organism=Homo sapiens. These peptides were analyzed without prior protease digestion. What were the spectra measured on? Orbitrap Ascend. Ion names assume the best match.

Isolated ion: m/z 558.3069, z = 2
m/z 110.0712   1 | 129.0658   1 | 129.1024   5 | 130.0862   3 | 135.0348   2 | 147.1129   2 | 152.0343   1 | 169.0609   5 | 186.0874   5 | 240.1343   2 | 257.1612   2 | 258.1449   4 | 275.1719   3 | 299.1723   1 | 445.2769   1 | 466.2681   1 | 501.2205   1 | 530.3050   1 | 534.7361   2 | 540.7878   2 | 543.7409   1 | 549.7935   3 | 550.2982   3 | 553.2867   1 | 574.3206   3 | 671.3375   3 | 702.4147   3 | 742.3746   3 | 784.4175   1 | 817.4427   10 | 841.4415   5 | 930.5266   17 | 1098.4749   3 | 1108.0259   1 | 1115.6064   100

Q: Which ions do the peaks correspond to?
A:
* 129.1024 = y1-H2O
* 130.0862 = y1-NH3
* 147.1129 = y1
* 169.0609 = b2-NH3
* 186.0874 = b2
* 257.1612 = y2-H2O
* 258.1449 = y2-NH3
* 275.1719 = y2
* 299.1723 = b3
* 445.2769 = y4
* 549.7935 = precursor-NH3^2
* 550.2982 = precursor-NH3^2 iso1
* 574.3206 = y5
* 671.3375 = b6
* 702.4147 = y6
* 742.3746 = b7
* 817.4427 = y7
* 841.4415 = b8
* 930.5266 = y8
* 1115.6064 = precursor

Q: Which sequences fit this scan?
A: GQIDKEAVQK
Confidence: very strong, 99%

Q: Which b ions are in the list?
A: b2, b3, b6, b7 and b8.

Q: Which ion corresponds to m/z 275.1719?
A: The ion at m/z 275.1719 is y2, corresponding to the last 2 residues (QK), charge 1+.

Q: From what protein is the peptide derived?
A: ATP-dependent 6-phosphofructokinase, platelet type (PFKP, Q01813), residues 152 to 161.